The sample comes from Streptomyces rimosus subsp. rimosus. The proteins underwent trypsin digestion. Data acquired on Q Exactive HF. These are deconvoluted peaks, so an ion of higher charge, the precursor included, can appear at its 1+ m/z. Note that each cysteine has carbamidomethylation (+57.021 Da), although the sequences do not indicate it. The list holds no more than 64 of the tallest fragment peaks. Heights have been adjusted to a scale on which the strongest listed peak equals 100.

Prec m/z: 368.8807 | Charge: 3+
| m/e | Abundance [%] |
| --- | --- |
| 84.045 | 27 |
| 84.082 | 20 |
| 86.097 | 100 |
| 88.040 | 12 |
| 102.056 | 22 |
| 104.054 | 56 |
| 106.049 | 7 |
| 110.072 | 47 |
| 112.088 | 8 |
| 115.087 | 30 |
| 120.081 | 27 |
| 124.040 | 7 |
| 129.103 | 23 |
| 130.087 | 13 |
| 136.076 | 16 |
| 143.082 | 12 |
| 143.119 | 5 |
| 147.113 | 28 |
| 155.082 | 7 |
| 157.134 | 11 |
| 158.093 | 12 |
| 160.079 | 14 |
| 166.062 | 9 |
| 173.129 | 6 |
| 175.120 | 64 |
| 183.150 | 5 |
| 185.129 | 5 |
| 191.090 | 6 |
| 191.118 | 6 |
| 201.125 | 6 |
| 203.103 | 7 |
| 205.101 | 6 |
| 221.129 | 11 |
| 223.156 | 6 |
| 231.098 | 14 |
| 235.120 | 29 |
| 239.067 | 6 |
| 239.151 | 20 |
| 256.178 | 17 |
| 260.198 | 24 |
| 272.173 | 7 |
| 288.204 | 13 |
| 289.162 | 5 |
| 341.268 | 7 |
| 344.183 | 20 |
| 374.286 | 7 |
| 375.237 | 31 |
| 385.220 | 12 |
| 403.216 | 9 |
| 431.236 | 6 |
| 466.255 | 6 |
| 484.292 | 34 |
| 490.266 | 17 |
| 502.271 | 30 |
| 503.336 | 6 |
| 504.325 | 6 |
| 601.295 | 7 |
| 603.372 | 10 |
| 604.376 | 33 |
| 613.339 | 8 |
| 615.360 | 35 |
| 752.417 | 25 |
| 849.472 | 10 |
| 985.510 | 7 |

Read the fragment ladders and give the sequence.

The precursor's neutral mass is 1103.620 Da, given m/z 368.8807 and charge 3+.

y ladder as read from the C-terminus, with water plus a proton (19.018) as the base:
y1 175.120: +156.102 = R
y ion 289.162: +114.042 = tentatively N, or G + G
y ion 431.236: +142.074 = tentatively A + A
y ion 502.271: +71.035 = A
y ion 615.360: +113.089 = L/I
y ion 752.417: +137.057 = H
y ion 849.472: +97.055 = P
Last y -> MH+ (whole peptide): 255.16 = a gap that fits R + V (order open)

Here is the b series, read from the N-terminus and starting from a proton (1.007):
b2 143.082: +142.075 = tentatively A + A
b ion 603.372: +460.290 = unidentified residues

From b 143.082, y 849.472 and the neutral mass: 113.08 = L/I

Together the steps give (142.075 Da)LPHLA(142.074 Da)(114.042 Da)R, with each open stretch written as its mass. L = Leu or Ile.

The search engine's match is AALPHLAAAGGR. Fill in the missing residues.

AA weighs 142.074, for the gap of 142.075.
AA weighs 142.074, for the gap of 142.074.
GG weighs 114.043, for the gap of 114.042.
Total: 1103.620 Da calculated, 1103.620 Da from the precursor.

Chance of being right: 99%
Marked peaks:
- 86.097: immonium L/I
- 175.120: y1
- 110.072: immonium H
- 615.360: y7
- 502.271: y6
- 115.087: a2
- 752.417: y8
- 143.082: b2
- 158.093: y1-NH3
- 603.372: b6
- 849.472: y9
- 112.088: immonium R-NH3
- 431.236: y5
- 289.162: y3